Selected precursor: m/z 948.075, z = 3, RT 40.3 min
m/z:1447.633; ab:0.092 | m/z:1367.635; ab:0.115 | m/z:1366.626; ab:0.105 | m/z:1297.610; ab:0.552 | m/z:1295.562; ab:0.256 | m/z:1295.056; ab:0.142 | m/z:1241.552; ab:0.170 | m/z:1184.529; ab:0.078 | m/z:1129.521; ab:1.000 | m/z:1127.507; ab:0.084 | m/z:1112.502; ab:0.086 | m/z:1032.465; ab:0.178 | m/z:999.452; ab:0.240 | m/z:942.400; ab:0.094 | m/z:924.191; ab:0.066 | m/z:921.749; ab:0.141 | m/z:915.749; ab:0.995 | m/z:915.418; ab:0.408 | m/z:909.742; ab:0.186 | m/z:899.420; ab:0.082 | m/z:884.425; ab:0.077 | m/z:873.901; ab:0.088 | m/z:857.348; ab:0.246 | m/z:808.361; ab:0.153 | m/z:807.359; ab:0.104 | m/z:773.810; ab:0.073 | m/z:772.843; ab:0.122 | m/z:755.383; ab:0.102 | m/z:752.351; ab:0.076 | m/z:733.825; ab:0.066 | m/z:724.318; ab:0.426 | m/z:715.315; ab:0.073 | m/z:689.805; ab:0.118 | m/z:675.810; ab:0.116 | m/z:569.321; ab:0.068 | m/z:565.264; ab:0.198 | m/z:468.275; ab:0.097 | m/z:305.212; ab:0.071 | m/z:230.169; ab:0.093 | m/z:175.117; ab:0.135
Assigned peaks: 175.117 y1; 807.359 y6; 1032.465 y8; 1129.521 y9; 565.264 y9^2; 1297.610 y11; 468.275 b1; 569.321 b2; 755.383 b4; 884.425 b5; 999.452 b6; 1127.507 b8; 1184.529 b9; 1241.552 b10; 689.805 b11^2; 857.348 b14^2; 1112.502 y9-NH3; 1366.626 y12-H3PO4; 752.351 y13-H3PO4^2; 1447.633 b12-H3PO4; 724.318 b12-H3PO4^2; 772.843 b13-H3PO4^2; 808.361 b14-H3PO4^2; 915.418 parent-H3PO4^3; 942.400 parent-NH3^3; 305.212 tag ion; 915.749 parent-H3PO4^3 13C; 1367.635 y12-H3PO4 13C
Candidate sequences:
#1 [+304.2071]-YTGEEDGAGGHS[+79.9663]PAPPQTEEC[+57.0215]LR (almost certain, 99%)
Chemical formula: C109[13C]7H178N31[15N]2O46PS | Calculated mass: 2841.2238 Da | Intensity explained: 82% | Organism: Homo sapiens | Residues the ladder does not order: G3-E4, G7-A8, P13-A14, P16-Q17, T18-L22

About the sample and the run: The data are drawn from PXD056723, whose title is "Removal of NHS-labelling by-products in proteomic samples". The study's record names Homo sapiens and Bos taurus. Sample details: strain: Expi293; material: cell line tryptic peptides; treatment: pooled quench conditions; extract: phosphopeptide enriched (Zr IMAC); pooled channels: Tris, hydroxylamine, methylamine quench. Digestion protease: trypsin. Acquisition details: instrument Orbitrap Ascend, fragmentation HCD.